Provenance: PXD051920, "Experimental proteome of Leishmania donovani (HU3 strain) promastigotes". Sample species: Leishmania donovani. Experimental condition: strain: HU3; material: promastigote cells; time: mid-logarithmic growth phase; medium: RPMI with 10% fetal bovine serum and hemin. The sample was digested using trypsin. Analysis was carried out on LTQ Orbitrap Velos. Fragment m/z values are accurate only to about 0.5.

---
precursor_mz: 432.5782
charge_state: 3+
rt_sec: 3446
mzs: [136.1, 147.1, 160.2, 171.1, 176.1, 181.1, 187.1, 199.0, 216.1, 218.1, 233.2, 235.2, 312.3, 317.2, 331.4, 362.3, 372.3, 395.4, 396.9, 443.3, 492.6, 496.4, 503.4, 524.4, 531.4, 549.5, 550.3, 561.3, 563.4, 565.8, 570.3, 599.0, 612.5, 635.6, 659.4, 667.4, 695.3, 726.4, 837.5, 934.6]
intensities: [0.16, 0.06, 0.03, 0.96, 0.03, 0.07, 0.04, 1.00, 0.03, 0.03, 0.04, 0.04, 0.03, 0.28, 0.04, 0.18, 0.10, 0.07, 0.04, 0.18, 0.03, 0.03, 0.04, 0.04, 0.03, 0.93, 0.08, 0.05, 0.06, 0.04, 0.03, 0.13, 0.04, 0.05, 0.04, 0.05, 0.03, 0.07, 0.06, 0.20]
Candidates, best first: {"VVYPGLASHPQK": "99%"}
Monoisotopic mass: 1294.7034 Da; Mass error: +7.2 ppm; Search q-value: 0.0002; From protein: plant cystathionine gamma-synthase (CGC20_15095, A0A3S7X9N0); Organism: Leishmania donovani; Precursor neutral mass: 1294.713 Da; Order taken from the database: G5-L6, A7-H9, P10-Q11
Assigned peaks:
147.1,y1
372.3,y3
667.4,y6
837.5,y8
934.6,y9
549.5,y10++
599.0,y11++
199.0,b2
362.3,b3
181.1,b2-H2O
171.1,a2
136.1,imm Y